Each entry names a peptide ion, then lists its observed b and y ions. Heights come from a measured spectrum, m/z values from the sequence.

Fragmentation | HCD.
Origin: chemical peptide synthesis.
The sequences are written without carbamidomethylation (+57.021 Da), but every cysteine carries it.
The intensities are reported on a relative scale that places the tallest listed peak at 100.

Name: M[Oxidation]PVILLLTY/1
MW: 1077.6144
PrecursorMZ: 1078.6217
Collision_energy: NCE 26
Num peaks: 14
245.095 8 b2
283.129 1 y2
344.164 17 b3
396.213 1 y3
457.248 44 b4
509.297 1 y4
570.332 68 b5
622.381 2 y5
683.416 100 b6
735.465 3 y6
796.500 66 b7
834.534 1 y7
897.548 24 b8
931.586 1 y8

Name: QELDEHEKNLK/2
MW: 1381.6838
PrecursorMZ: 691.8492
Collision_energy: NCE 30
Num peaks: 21
147.113 100 y1
258.108 70 b2
260.197 50 y2
371.193 13 b3
374.240 45 y3
384.722 11 y6²⁺
449.243 32 y7²⁺
502.335 46 y4
506.757 27 y8²⁺
563.299 89 y9²⁺
618.796 47 b10²⁺
627.820 27 y10²⁺
631.377 65 y5
752.321 10 b6
768.436 80 y6
881.364 13 b7
897.479 62 y7
1012.506 98 y8
1125.590 98 y9
1236.585 26 b10
1254.632 11 y10

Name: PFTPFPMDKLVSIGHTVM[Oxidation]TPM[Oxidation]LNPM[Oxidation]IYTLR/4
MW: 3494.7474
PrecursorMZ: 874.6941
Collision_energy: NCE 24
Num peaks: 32
175.119 8 y1
245.128 13 b2
346.176 21 b3
389.251 8 y3
455.247 82 y7²⁺
512.268 12 y8²⁺
552.314 15 y4
590.297 5 b5
590.308 5 b16³⁺
665.398 8 y5
690.854 13 y11²⁺
706.025 5 b19³⁺
738.376 4 b20³⁺
787.388 21 b21³⁺
812.421 8 y21³⁺
812.433 8 y6
818.391 5 b7
863.097 20 b23³⁺
864.430 15 y14²⁺
909.486 100 y7
934.492 7 b17²⁺
969.493 5 y25³⁺
1008.010 9 b18²⁺
1023.529 20 y8
1036.509 5 b27³⁺
1058.534 25 b19²⁺
1068.536 5 y18²⁺
1084.549 5 y28³⁺
1136.613 9 y9
1180.578 14 b21²⁺
1237.120 10 b22²⁺
1294.141 21 b23²⁺

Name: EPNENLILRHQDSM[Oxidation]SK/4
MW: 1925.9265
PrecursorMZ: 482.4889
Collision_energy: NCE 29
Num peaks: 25
117.576 1 y2²⁺
147.113 8 y1
234.145 8 y2
373.185 6 y9³⁺
410.880 10 y10³⁺
424.682 2 y7²⁺
448.575 9 y11³⁺
448.905 3 b11³⁺
468.212 14 y4
486.589 7 y12³⁺
502.733 18 y8²⁺
529.603 8 y13³⁺
559.275 100 y9²⁺
565.270 13 b14³⁺
567.618 11 y14³⁺
583.239 8 y5
599.969 2 y15³⁺
615.817 79 y10²⁺
672.359 26 y11²⁺
672.855 18 b11²⁺
711.298 6 y6
729.380 22 y12²⁺
730.368 8 b12²⁺
793.901 2 y13²⁺
848.357 3 y7

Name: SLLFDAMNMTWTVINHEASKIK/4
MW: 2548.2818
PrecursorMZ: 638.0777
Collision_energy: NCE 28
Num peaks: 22
147.113 17 y1
201.123 64 b2
260.197 12 y2
314.207 26 b3
463.756 7 y8²⁺
520.298 14 y9²⁺
553.296 11 y14³⁺
569.833 23 y10²⁺
576.303 15 b5
620.356 87 y11²⁺
647.340 14 b6
713.396 100 y12²⁺
763.920 77 y13²⁺
778.380 13 b7
829.440 44 y14²⁺
886.462 45 y15²⁺
892.423 9 b8
951.982 18 y16²⁺
987.500 17 y17²⁺
1039.589 11 y9
1045.014 23 y18²⁺
1118.548 11 y19²⁺

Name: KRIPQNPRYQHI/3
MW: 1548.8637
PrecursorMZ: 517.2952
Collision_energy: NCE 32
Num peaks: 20
132.102 8 y1
248.174 1 b4²⁺
269.161 12 y2
285.203 2 b2
312.203 1 b5²⁺
369.224 2 b6²⁺
398.287 1 b3
407.222 3 y6²⁺
495.801 5 b8²⁺
560.283 1 y4
576.799 4 y9²⁺
577.333 6 b9²⁺
623.399 1 b5
633.341 9 y10²⁺
641.362 100 b10²⁺
709.892 44 b11²⁺
711.392 1 y11²⁺
737.442 3 b6
813.437 3 y6
927.480 1 y7

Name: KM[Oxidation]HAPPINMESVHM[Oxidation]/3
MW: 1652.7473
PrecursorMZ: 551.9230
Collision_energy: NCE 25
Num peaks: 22
166.053 100 y1
291.147 5 b5²⁺
303.112 2 y2
339.673 9 b6²⁺
375.151 1 y6²⁺
396.215 10 b7²⁺
413.197 1 b3
432.173 2 y7²⁺
453.237 8 b8²⁺
484.234 5 b4
489.213 2 y4
518.757 3 b9²⁺
537.241 1 y9²⁺
581.286 1 b5
583.278 1 b10²⁺
585.768 8 y10²⁺
618.255 4 y5
621.286 1 y11²⁺
689.816 1 y12²⁺
749.296 3 y6
791.423 2 b7
863.339 8 y7

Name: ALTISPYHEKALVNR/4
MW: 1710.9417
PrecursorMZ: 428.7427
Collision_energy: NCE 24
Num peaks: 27
175.119 1 y1
185.128 15 b2
286.176 2 b3
289.162 1 y2
322.854 1 y8³⁺
388.230 3 y3
409.560 7 y10³⁺
415.248 2 y7²⁺
438.570 16 y11³⁺
475.270 1 b13³⁺
476.265 4 y12³⁺
483.778 7 y8²⁺
501.314 2 y4
509.947 9 y13³⁺
513.284 6 b14³⁺
547.642 1 y14³⁺
565.309 5 y9²⁺
570.806 1 b10²⁺
572.352 2 y5
613.836 26 y10²⁺
657.352 100 y11²⁺
700.446 1 y6
713.894 7 y12²⁺
764.418 2 y13²⁺
769.422 2 b14²⁺
829.489 1 y7
966.548 1 y8

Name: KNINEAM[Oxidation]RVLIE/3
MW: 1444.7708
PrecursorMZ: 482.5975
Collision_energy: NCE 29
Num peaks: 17
148.060 100 y1
261.145 18 y2
300.161 2 b5²⁺
335.680 1 b6²⁺
356.229 3 b3
470.272 1 b4
487.248 9 b8²⁺
536.782 29 b9²⁺
593.324 71 b10²⁺
599.315 6 b5
629.398 1 y5
649.866 18 b11²⁺
659.345 2 y11²⁺
670.352 1 b6
776.433 3 y6
847.471 1 y7
1185.641 1 b10